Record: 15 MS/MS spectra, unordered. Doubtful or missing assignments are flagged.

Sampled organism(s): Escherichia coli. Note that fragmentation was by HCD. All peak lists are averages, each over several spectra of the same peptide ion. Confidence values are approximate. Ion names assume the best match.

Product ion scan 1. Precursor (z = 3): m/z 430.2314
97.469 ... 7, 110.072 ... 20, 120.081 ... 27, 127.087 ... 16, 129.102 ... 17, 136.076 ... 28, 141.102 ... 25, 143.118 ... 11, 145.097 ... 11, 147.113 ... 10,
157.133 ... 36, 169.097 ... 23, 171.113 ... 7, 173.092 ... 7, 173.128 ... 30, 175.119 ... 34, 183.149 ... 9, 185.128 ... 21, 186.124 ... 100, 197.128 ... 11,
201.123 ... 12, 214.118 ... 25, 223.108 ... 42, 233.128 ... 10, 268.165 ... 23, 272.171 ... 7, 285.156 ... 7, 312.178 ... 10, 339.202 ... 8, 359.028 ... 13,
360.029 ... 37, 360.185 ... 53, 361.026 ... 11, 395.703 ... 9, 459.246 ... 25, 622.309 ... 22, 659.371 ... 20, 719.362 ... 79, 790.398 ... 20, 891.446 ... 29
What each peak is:
m/z 175.12: y1
m/z 312.18: y2
m/z 459.25: y3
m/z 622.31: y4
m/z 719.36: y5
m/z 360.19: y5²⁺
m/z 790.40: y6
m/z 395.70: y6²⁺
m/z 891.45: y7
m/z 214.12: b2
m/z 285.16: b3
m/z 186.12: a2
m/z 141.10: AP-CO internal
m/z 143.12: VA-CO internal
m/z 145.10: TA-CO internal
m/z 157.13: AL-CO internal
m/z 169.10: AP internal
m/z 171.11: VA internal
m/z 173.09: TA internal
m/z 185.13: AL internal
m/z 110.07: Imm-H
m/z 120.08: Imm-F
m/z 136.08: Imm-Y
Putative IDs:
1. NVALTAPYFHR (very strong)

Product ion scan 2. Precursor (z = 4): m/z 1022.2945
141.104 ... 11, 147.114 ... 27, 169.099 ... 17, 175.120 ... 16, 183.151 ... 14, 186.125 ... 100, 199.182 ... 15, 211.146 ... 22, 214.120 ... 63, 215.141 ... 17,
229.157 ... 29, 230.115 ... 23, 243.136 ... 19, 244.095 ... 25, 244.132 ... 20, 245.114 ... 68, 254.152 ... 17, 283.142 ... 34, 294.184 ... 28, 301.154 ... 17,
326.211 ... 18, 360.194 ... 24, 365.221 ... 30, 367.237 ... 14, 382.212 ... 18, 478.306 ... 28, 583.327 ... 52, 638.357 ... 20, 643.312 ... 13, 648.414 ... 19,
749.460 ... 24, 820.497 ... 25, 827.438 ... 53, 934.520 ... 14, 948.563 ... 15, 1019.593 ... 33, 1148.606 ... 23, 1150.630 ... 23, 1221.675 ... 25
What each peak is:
m/z 147.11: y1
m/z 294.18: y2
m/z 365.22: y3
m/z 478.31: y4
m/z 648.41: y6
m/z 749.46: y7
m/z 820.50: y8
m/z 948.56: y9
m/z 1019.59: y10
m/z 1150.63: y11
m/z 1221.68: y12
m/z 214.12: b2
m/z 301.15: b3
m/z 283.14: b3-H2O
m/z 382.21: b4-H2O
m/z 186.13: a2
m/z 183.15: PI-CO internal
m/z 211.15: PI internal
m/z 215.14: LE-CO internal
m/z 230.12: ATG internal
m/z 243.14: LE internal
m/z 254.15: PGV internal
m/z 367.24: PGVL internal
Putative IDs:
1. NVSVN[Deamidated]EPFFQGHFPGKPIFPGVLILEAMAQATGILAFK (strong)

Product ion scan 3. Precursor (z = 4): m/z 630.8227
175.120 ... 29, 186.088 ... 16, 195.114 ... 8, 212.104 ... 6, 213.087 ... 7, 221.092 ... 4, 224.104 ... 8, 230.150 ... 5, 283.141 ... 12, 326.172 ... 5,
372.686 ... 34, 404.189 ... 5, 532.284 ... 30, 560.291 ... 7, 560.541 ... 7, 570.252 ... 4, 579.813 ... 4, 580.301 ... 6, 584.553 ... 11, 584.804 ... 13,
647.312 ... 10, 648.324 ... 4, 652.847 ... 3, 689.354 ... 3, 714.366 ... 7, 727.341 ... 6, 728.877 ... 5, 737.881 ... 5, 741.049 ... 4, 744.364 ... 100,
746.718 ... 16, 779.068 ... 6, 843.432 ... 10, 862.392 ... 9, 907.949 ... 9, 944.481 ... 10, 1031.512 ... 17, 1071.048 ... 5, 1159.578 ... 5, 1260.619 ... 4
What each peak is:
m/z 175.12: y1
m/z 404.19: y3
m/z 532.28: y4
m/z 647.31: y5
m/z 744.36: y6
m/z 372.69: y6²⁺
m/z 843.43: y7
m/z 944.48: y8
m/z 1159.58: y10
m/z 907.95: y16²⁺
m/z 1071.05: y19²⁺
m/z 714.37: y19³⁺
m/z 746.72: y20³⁺
m/z 560.29: y20⁴⁺
m/z 779.07: y21³⁺
m/z 584.55: y21⁴⁺
m/z 186.09: b2
m/z 283.14: b3
m/z 727.34: y6-NH3
m/z 195.11: PP internal
m/z 213.09: PD internal
m/z 230.15: TK internal
m/z 326.17: PVE internal
m/z 570.25: PDKND internal
m/z 560.54: y20⁴⁺ isotope
m/z 584.80: y21⁴⁺ isotope
m/z 648.32: y5 isotope
Putative IDs:
1. NAPPPTKPVETQTQSTVPDKNDR (moderate)
2. NAPPPTKPVETQTQSTVPN[Deamidated]KNDR (very weak)

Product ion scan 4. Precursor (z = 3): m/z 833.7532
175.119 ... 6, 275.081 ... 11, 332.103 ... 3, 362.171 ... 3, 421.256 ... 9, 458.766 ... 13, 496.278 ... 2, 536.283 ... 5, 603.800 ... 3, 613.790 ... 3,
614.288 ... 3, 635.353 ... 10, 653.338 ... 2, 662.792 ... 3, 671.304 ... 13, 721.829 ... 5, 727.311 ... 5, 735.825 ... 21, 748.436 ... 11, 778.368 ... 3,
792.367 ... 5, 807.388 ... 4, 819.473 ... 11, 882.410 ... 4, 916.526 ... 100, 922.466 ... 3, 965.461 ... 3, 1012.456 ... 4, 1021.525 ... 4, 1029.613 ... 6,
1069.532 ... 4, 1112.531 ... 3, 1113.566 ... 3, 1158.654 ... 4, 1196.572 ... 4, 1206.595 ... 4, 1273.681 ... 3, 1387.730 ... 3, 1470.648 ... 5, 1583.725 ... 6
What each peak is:
m/z 175.12: y1
m/z 421.26: y3
m/z 536.28: y4
m/z 635.35: y5
m/z 748.44: y6
m/z 819.47: y7
m/z 916.53: y8
m/z 458.77: y8²⁺
m/z 1029.61: y9
m/z 1158.65: y10
m/z 1273.68: y11
m/z 1387.73: y12
m/z 275.08: b2
m/z 332.10: b3
m/z 807.39: b7
m/z 965.46: b9
m/z 1112.53: b10
m/z 613.79: b11²⁺
m/z 671.30: b12²⁺
m/z 1470.65: b13
m/z 735.83: b13²⁺
m/z 1583.73: b14
m/z 792.37: b14²⁺
m/z 662.79: b12-NH3²⁺
m/z 727.31: b13-NH3²⁺
m/z 362.17: DVF internal
m/z 496.28: PAIVD internal
m/z 653.34: PLHSAF internal
m/z 614.29: b11²⁺ isotope
Putative IDs:
1. NC[Carbamidomethyl]GKPLHSAFNDEIPAIVDVFR (very strong)

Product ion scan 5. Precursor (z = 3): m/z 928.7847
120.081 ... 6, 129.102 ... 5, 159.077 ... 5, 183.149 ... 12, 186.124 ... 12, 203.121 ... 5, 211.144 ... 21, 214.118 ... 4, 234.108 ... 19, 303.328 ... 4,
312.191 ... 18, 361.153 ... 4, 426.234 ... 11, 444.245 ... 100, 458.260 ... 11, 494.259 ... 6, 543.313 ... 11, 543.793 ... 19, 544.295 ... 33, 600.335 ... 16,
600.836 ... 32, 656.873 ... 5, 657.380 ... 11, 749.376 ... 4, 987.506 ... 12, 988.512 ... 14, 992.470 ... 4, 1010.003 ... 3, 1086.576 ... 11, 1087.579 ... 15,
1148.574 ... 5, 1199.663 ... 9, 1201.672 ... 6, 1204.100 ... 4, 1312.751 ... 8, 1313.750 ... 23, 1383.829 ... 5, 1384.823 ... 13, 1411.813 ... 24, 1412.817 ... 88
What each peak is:
m/z 458.26: y4
m/z 749.38: y7
m/z 992.47: y9
m/z 1148.57: y20²⁺
m/z 214.12: b2
m/z 361.15: b3
m/z 129.10: y1-H2O
m/z 186.12: a2
m/z 120.08: Imm-F
Putative IDs:
1. NVM[Oxidation]QEETQSFLDKLIQDAGYPVDK (strong)

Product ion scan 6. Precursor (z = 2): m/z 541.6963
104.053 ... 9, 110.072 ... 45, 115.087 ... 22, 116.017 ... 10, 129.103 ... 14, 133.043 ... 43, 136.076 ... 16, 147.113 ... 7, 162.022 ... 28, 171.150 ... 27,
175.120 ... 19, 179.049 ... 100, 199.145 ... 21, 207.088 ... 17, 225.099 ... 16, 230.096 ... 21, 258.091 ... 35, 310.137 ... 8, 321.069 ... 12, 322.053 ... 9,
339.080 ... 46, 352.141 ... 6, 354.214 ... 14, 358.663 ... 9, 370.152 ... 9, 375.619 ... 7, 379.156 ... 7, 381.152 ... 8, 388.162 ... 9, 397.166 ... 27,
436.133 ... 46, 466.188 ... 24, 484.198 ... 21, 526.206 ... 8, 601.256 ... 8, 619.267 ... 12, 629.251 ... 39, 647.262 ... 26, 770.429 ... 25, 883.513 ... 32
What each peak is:
m/z 179.05: y1
m/z 339.08: y2
m/z 436.13: y3
m/z 397.17: b3
m/z 484.20: b4
m/z 647.26: b5
m/z 321.07: y2-H2O
m/z 379.16: b3-H2O
m/z 466.19: b4-H2O
m/z 629.25: b5-H2O
m/z 619.27: a5
m/z 207.09: HS-H2O internal
m/z 225.10: HS internal
m/z 230.10: PC[Carbamidomethyl]-CO internal
m/z 258.09: PC[Carbamidomethyl] internal
m/z 370.15: HSY-H2O internal
m/z 388.16: HSY internal
m/z 104.05: Imm-M
m/z 110.07: Imm-H
m/z 133.04: Imm-C(cam)
m/z 136.08: Imm-Y
Putative IDs:
1. MQHSYPC[Carbamidomethyl]C[Carbamidomethyl] (very strong)

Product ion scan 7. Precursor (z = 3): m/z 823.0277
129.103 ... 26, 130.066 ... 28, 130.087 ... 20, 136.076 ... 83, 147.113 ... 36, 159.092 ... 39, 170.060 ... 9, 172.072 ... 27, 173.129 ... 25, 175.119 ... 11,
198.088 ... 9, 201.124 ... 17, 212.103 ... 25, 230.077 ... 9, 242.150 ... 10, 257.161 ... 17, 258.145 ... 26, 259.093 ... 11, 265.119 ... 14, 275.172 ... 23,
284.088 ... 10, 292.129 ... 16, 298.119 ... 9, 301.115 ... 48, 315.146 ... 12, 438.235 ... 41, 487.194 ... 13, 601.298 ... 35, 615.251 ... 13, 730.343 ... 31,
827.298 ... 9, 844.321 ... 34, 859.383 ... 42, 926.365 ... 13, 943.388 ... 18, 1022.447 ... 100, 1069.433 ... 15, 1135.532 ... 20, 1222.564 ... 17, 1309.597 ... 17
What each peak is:
m/z 147.11: y1
m/z 275.17: y2
m/z 438.24: y3
m/z 601.30: y4
m/z 730.34: y5
m/z 859.38: y6
m/z 1022.45: y7
m/z 1135.53: y8
m/z 1222.56: y9
m/z 1309.60: y10
m/z 172.07: b2
m/z 301.12: b3
m/z 487.19: b4
m/z 615.25: b5
m/z 844.32: b7
m/z 943.39: b8
m/z 129.10: y1-H2O
m/z 130.09: y1-NH3
m/z 257.16: y2-H2O
m/z 258.15: y2-NH3
m/z 284.09: b3-NH3
m/z 827.30: b7-NH3
m/z 926.37: b8-NH3
m/z 1069.43: b10-H2O
m/z 173.13: SI-CO internal
m/z 201.12: SI internal
m/z 230.08: ND internal
m/z 259.09: EE internal
m/z 292.13: YQ internal
m/z 315.15: WQ internal
m/z 136.08: Imm-Y
m/z 159.09: Imm-W
Putative IDs:
1. NGEWQNDVGSASSIYEEYYQK (very strong)

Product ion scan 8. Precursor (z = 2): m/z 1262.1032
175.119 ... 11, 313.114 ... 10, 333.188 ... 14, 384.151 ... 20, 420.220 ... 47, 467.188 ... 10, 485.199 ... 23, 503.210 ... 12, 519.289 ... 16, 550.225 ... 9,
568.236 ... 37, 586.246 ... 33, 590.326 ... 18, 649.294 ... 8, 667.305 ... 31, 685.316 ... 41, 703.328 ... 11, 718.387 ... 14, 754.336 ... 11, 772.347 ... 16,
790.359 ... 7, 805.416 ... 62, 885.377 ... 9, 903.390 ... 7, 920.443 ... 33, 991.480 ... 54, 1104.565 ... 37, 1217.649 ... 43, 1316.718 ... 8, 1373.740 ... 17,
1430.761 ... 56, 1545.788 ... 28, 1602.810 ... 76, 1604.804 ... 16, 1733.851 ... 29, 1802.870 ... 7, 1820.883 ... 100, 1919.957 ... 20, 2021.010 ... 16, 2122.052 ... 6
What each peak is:
m/z 175.12: y1
m/z 333.19: y3
m/z 420.22: y4
m/z 519.29: y5
m/z 590.33: y6
m/z 718.39: y8
m/z 805.42: y9
m/z 920.44: y10
m/z 991.48: y11
m/z 1104.57: y12
m/z 1217.65: y13
m/z 1316.72: y14
m/z 1373.74: y15
m/z 1430.76: y16
m/z 1545.79: y17
m/z 1602.81: y18
m/z 1733.85: y19
m/z 1820.88: y20
m/z 1919.96: y21
m/z 2021.01: y22
m/z 2122.05: y23
m/z 503.21: b6
m/z 703.33: b8
m/z 790.36: b9
m/z 1802.87: y20-H2O
m/z 313.11: b4-H2O
m/z 384.15: b5-H2O
m/z 485.20: b6-H2O
m/z 586.25: b7-H2O
m/z 685.32: b8-H2O
m/z 772.35: b9-H2O
m/z 903.39: b10-H2O
Putative IDs:
1. N[Deamidated]GGTATTVSMGN[Deamidated]GGVLLADSGAAVSGTR (very strong)

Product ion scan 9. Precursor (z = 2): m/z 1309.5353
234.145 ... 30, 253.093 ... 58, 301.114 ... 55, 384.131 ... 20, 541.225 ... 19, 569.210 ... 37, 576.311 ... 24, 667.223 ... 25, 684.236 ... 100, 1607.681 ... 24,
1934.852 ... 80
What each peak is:
m/z 234.15: y2
m/z 576.31: y5
m/z 1607.68: y13
m/z 1934.85: y16
m/z 301.11: b3
m/z 569.21: b5
m/z 684.24: b6
m/z 667.22: b6-NH3
m/z 541.23: a5
m/z 253.09: HD internal
m/z 384.13: MHD internal
Putative IDs:
1. NDAMHDPMVN[Deamidated]ESYC[Carbamidomethyl]ETFGWVSK (strong)

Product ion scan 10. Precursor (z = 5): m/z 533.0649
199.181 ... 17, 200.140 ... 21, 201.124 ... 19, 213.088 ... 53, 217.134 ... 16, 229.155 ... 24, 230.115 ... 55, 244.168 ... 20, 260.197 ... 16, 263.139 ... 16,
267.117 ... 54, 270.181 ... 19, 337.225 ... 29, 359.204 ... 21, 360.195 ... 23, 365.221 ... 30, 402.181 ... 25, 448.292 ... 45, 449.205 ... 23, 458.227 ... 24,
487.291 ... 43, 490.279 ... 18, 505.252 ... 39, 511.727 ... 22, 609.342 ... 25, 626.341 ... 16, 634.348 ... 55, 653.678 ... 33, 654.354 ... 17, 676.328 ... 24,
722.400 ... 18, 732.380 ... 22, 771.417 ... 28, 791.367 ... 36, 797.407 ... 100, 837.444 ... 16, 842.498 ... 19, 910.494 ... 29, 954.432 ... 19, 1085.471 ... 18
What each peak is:
m/z 487.29: y5
m/z 771.42: y7
m/z 626.34: y11²⁺
m/z 732.38: y13²⁺
m/z 1085.47: b8
m/z 200.14: y2-H2O
m/z 201.12: y2-NH3
m/z 267.12: a2
Putative IDs:
1. MYDYIRNELPDLVMHHFPATAK (strong)

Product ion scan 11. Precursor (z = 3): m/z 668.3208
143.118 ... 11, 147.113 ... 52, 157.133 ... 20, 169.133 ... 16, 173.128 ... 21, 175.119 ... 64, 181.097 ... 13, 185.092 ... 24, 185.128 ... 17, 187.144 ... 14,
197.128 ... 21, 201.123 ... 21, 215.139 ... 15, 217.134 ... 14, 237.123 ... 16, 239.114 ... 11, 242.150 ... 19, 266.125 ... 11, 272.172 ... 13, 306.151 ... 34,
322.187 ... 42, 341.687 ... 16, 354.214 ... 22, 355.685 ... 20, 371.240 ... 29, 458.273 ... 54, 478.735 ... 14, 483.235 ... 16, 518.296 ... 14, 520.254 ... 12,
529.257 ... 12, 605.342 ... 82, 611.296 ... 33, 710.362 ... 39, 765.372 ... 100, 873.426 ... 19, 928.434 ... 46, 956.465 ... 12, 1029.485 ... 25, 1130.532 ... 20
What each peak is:
m/z 175.12: y1
m/z 371.24: y3
m/z 458.27: y4
m/z 605.34: y5
m/z 765.37: y6
m/z 928.43: y7
m/z 1029.49: y8
m/z 1130.53: y9
m/z 483.24: b4
m/z 611.30: b5
m/z 306.15: b5²⁺
m/z 710.36: b6
m/z 355.69: b6²⁺
m/z 873.43: b7
m/z 354.21: y3-NH3
m/z 956.47: b8-H2O
m/z 478.74: b8-H2O²⁺
m/z 529.26: b9-H2O²⁺
m/z 217.13: a2
m/z 169.13: PV-CO internal
m/z 185.09: SP internal
m/z 197.13: PV internal
m/z 239.11: TH internal
m/z 266.13: HQ internal
Putative IDs:
1. PFTHQVYTTYC[Carbamidomethyl]FSPVR (very strong)

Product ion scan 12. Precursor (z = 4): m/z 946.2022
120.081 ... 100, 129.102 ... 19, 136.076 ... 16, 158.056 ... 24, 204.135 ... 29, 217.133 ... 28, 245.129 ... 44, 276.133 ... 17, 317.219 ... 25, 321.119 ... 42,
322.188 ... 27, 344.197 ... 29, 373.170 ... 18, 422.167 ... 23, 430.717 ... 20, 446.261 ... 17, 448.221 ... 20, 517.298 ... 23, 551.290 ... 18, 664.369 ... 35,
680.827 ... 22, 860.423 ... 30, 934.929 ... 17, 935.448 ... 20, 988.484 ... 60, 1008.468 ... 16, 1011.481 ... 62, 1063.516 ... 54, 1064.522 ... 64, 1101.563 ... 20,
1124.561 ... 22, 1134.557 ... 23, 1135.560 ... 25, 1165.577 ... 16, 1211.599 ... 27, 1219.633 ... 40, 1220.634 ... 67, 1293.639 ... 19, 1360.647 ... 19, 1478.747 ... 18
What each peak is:
m/z 448.22: y3
m/z 1064.52: y9
m/z 1165.58: y10
m/z 1293.64: y12
m/z 129.10: y1-H2O
m/z 373.17: ATEA internal
m/z 120.08: Imm-F
m/z 136.08: Imm-Y
Putative IDs:
1. N[Deamidated]VRDFIQKNYTPYEGDESFLAGATEATTTLWDK (weak)
2. NVRDFIQKN[Deamidated]YTPYEGDESFLAGATEATTTLWDK (very weak)
Same sequence; the site is what is uncertain.

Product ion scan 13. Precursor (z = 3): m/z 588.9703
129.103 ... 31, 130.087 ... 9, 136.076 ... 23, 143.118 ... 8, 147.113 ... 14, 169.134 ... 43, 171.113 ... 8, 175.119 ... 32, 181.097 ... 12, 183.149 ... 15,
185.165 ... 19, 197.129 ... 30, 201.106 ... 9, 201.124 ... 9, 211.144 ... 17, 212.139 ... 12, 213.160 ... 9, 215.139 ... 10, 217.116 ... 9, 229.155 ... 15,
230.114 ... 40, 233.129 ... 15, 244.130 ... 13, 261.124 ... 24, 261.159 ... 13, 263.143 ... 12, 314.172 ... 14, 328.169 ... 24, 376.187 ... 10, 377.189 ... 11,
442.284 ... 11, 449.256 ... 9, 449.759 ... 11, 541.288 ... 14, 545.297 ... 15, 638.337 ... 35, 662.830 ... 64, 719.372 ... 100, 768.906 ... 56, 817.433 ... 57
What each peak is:
m/z 175.12: y1
m/z 541.29: y8²⁺
m/z 662.83: y11²⁺
m/z 719.37: y12²⁺
m/z 768.91: y13²⁺
m/z 817.43: y14²⁺
m/z 545.30: y14³⁺
m/z 328.17: b3
m/z 201.11: a2
m/z 143.12: LG-CO internal
m/z 169.13: PV-CO internal
m/z 171.11: LG internal
m/z 185.17: VL-CO internal
m/z 197.13: PV internal
m/z 213.16: VL internal
Putative IDs:
1. MPVLGADREWNAIHR (strong)

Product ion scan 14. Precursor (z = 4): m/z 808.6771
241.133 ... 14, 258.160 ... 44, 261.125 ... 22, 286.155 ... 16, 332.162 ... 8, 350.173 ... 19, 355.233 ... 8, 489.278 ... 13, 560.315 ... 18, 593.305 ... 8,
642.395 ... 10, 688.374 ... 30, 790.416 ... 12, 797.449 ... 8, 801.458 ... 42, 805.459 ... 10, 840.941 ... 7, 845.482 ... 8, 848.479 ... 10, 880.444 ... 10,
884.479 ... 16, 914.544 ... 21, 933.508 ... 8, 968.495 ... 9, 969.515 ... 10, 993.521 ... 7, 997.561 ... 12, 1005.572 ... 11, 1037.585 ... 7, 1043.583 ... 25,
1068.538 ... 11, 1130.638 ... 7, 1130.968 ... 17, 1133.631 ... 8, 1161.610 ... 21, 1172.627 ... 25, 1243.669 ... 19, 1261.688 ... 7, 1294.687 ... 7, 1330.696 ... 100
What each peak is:
m/z 797.45: y6
m/z 884.48: y7
m/z 997.56: y8
m/z 790.42: y14²⁺
m/z 840.94: y15²⁺
m/z 969.52: y17²⁺
m/z 880.44: b7
m/z 993.52: b8
m/z 1294.69: b11
m/z 968.50: b17²⁺
m/z 1068.54: b19²⁺
Putative IDs:
1. MRTSQYLLSTLKETPADAEVISHQLMLR (strong)

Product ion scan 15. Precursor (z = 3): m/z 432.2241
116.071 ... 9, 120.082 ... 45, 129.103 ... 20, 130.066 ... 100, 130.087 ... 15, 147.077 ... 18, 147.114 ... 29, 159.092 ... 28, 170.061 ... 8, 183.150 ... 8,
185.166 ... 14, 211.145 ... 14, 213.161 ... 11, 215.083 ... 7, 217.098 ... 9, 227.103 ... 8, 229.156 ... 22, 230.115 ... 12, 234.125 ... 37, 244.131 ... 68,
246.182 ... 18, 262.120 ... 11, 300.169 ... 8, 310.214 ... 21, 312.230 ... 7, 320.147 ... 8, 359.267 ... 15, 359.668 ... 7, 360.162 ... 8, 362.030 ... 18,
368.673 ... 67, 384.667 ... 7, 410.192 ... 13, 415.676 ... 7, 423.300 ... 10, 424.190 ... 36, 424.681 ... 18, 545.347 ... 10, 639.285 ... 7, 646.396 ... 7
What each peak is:
m/z 147.11: y1
m/z 246.18: y2
m/z 359.27: y3
m/z 545.35: y4
m/z 646.40: y5
m/z 262.12: b2
m/z 129.10: y1-H2O
m/z 130.09: y1-NH3
m/z 229.16: y2-NH3
m/z 234.13: a2
m/z 120.08: Imm-F
m/z 159.09: Imm-W
Putative IDs:
1. NFGSGWTWLVK (very strong)